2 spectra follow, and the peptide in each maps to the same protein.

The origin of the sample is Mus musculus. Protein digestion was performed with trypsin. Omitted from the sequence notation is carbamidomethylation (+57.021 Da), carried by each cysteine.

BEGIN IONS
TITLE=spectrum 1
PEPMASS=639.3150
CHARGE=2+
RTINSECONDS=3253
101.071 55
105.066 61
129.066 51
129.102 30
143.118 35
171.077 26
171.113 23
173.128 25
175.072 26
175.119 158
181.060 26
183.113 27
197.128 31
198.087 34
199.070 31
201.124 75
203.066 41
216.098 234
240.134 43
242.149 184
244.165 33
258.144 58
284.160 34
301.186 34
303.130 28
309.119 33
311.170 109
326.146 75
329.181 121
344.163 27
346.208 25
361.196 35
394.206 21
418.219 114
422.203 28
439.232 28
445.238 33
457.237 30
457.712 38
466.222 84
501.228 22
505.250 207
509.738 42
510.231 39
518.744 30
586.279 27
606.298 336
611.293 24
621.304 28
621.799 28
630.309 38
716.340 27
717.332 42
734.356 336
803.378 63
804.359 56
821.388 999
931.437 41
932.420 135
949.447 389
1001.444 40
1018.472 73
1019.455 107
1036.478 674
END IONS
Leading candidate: AGLSQSQTSGWR [0.99]
Peak annotations:
* 101.071 = a2
* 129.066 = b2
* 143.118 = internal GL-28
* 171.113 = internal GL
* 173.128 = internal LS-28
* 175.119 = y1
* 183.113 = internal LS-18
* 198.087 = internal SQ-18
* 201.124 = internal LS
* 216.098 = internal SQ
* 240.134 = internal GLS-18
* 242.149 = b3
* 258.144 = internal GLS
* 301.186 = a4
* 303.130 = internal SQS
* 311.170 = b4-18
* 329.181 = b4
* 361.196 = y2
* 418.219 = y3
* 439.232 = b5-18
* 457.237 = b5
* 466.222 = y8-18(2+)
* 505.250 = y4
* 509.738 = y9-18(2+)
* 510.231 = y9-17(2+)
* 518.744 = y9(2+)
* 606.298 = y5
* 630.309 = prec-18(2+)
* 716.340 = y6-18
* 717.332 = y6-17
* 734.356 = y6
* 803.378 = y7-18
* 804.359 = y7-17
* 821.388 = y7
* 931.437 = y8-18
* 932.420 = y8-17
* 949.447 = y8
* 1018.472 = y9-18
* 1019.455 = y9-17
* 1036.478 = y9

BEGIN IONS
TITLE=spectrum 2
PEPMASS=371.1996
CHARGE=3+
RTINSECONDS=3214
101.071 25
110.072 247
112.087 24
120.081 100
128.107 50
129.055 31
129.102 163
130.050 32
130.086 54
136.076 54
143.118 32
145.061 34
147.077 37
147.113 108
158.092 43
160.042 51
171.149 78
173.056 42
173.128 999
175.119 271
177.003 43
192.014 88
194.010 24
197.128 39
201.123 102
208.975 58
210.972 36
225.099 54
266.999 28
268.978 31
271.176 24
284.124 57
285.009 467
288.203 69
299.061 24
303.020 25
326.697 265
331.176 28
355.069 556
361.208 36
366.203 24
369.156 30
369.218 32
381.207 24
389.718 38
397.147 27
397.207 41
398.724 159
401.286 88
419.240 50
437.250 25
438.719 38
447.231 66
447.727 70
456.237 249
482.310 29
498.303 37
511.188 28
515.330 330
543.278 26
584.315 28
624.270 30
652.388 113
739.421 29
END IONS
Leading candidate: SLDGSHNLLR [0.99]
Peak annotations:
* 110.072 = Imm-H
* 112.087 = Imm-R-17
* 145.061 = internal GS
* 158.092 = y1-17
* 173.056 = internal DG
* 173.128 = a2
* 175.119 = y1
* 201.123 = b2
* 225.099 = internal SH
* 271.176 = y2-17
* 288.203 = y2
* 326.697 = y5(2+)
* 361.208 = y6-18(2+)
* 389.718 = y7-18(2+)
* 397.147 = internal DGSH
* 398.724 = y7(2+)
* 401.286 = y3
* 447.231 = y8-18(2+)
* 447.727 = y8-17(2+)
* 456.237 = y8(2+)
* 498.303 = y4-17
* 515.330 = y4
* 652.388 = y5
* 739.421 = y6

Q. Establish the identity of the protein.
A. Leucine-rich repeat neuronal protein 4 (Lrrn4, P59383).

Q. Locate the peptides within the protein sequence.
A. SLDGSHNLLR (86-95), AGLSQSQTSGWR (653-664).

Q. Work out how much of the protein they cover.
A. Sequence coverage: 22/733 residues, 3%.